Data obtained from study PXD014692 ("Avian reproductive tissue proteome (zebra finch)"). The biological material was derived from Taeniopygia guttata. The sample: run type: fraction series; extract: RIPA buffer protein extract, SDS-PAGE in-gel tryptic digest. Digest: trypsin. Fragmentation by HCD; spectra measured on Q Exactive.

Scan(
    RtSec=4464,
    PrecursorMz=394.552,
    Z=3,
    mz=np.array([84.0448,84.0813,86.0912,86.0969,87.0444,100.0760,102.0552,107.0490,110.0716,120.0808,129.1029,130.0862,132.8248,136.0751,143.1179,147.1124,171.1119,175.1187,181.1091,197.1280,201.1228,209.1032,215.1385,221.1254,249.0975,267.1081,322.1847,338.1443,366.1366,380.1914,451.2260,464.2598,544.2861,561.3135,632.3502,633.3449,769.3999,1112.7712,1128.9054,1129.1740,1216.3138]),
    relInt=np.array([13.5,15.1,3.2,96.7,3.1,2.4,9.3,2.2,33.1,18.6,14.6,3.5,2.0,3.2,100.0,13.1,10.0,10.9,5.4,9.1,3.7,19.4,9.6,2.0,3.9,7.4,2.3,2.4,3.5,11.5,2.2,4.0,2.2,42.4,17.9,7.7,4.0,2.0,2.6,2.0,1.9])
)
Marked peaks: a2 (143.1179), immonium L/I (86.0969), y5 (561.3135), immonium H (110.0716), int HA (209.1032), immonium F (120.0808), y6 (632.3502), immonium E-H2O (84.0448), int LEH (380.1914), y1 (175.1187), b2 (171.1119), immonium E (102.0552), int EH (267.1081), int HA-CO (181.1091), y7 (769.3999), y4 (464.2598), int EH-H2O (249.0975), int EHA (338.1443), y2 (322.1847), y5-NH3 (544.2861), int LEHA (451.2260)
Peptide call: GILEHAPAAFR, 0.99
PTMs: none; Monoisotopic mass: 1180.6353 Da; Observed mass: 1180.634 Da; Order not shown by the fragments: G1-I2, L3-E4